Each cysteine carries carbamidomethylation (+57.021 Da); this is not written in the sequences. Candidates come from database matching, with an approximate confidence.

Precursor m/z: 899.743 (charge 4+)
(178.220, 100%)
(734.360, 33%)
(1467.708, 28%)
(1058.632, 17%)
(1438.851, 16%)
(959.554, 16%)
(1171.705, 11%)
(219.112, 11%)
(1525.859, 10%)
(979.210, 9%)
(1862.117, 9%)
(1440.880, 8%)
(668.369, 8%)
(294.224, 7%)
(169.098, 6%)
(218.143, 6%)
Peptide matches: unassigned

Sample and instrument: The sample was prepared from Homo sapiens. Recorded for this sample: strain: HEK293T; material: cells; genotype: mysterin wild type overexpression; extract: K-ε-GG ubiquitin remnant peptide enrichment. Protease for the digest: trypsin. The mass spectrometer used was Orbitrap Fusion Lumos, with HCD as the fragmentation method.